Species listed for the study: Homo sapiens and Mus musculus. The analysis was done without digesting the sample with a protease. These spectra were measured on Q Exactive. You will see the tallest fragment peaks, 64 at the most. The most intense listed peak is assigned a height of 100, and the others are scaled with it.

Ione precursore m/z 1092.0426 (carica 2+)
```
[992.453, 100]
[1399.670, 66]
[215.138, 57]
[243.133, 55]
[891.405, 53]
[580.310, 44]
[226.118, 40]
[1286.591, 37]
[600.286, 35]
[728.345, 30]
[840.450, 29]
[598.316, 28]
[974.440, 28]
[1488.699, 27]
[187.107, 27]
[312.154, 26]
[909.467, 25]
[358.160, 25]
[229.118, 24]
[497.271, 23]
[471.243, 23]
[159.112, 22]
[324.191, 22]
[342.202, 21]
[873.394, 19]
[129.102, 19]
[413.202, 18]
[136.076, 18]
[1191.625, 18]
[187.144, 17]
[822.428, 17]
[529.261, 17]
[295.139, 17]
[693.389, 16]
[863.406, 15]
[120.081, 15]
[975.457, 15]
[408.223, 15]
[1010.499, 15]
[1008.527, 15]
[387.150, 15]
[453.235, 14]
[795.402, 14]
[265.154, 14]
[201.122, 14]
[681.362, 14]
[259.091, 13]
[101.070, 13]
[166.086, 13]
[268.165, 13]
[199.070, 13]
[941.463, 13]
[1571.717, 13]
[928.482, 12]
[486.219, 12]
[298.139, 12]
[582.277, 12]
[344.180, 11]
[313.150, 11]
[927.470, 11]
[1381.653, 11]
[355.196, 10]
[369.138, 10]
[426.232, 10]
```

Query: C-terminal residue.
Residue: phenylalanine (F).

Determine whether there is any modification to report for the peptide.
No, there is none to report.

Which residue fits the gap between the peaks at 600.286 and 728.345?
The two peaks differ by 128.059; this matches glutamine (Q), residue mass 128.059.

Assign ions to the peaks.
b8+ 992.453, b12-H2O+ 1399.670, a2+ 215.138, b2+ 243.133, b7+ 891.405, int(PQ) 226.118, b11-H2O+ 1286.591, b5+ 600.286, b6+ 728.345, int(PQSLAT) 598.316, b8-H2O+ 974.440, int(SV) 187.107, int(VEE) 358.160, int(VE) 229.118, int(PQSLA) 497.271, b4+ 471.243, int(SV-CO) 159.112, b3-H2O+ 324.191, b3+ 342.202, b7-H2O+ 873.394, immonium Y 136.076, y11+ 1191.625, int(PQS-H2O) 295.139, a7+ 863.406, immonium F 120.081, int(EEQ) 387.150, b4-H2O+ 453.235, y2+ 265.154, int(SL) 201.122, int(EE) 259.091, immonium Q 101.070, y1+ 166.086, int(VEEQ) 486.219, b5-H2O+ 582.277, int(TLE) 344.180, int(PQS) 313.150, int(EEQ-H2O) 369.138, int(PQSL) 426.232

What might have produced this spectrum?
{"EIVEEQYTPQSLATLESVF": "secure"}

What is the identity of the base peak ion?
The ion observed at m/z 992.453 is b8+. It represents the first 8 residues (EIVEEQYT), charge 1+.

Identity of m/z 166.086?
The ion y1+ gives the peak at m/z 166.086; it corresponds to the last residue (F), charge 1+.

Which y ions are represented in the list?
y1, y2 and y11.

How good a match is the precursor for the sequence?
Using the theoretical m/z of 1092.0413, one obtains an error of +1.1 ppm.